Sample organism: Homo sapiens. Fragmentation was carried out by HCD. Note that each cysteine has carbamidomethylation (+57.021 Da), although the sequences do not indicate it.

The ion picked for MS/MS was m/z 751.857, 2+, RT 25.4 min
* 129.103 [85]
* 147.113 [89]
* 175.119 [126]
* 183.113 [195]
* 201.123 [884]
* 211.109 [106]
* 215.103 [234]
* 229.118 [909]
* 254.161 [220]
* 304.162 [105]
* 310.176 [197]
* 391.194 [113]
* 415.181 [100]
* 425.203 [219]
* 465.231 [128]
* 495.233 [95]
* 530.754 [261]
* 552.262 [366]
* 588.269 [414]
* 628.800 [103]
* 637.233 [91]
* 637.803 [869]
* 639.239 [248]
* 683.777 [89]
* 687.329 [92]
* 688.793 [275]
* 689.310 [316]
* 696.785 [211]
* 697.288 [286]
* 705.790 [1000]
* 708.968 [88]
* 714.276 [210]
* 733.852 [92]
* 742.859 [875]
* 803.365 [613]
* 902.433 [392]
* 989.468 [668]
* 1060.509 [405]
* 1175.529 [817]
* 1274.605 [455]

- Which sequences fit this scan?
  EVVDASVNHSSGSSK
How sure: 99%
Other candidates: none

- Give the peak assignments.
  129.103 [y1-18] | 147.113 [y1] | 201.123 [a2] | 211.109 [b2-18] | 215.103 [internal-VD] | 229.118 [b2] | 310.176 [b3-18] | 425.203 [b4-18] | 465.231 [y5] | 495.233 [y10^2+] | 530.754 [y11^2+] | 552.262 [y6] | 588.269 [y12^2+] | 628.800 [y13-18^2+] | 637.803 [y13^2+] | 742.859 [prec-18^2+] | 803.365 [y8] | 902.433 [y9] | 989.468 [y10] | 1060.509 [y11] | 1175.529 [y12] | 1274.605 [y13]

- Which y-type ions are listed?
  y1, y5, y6, y8, y9, y10, y11, y12 and y13.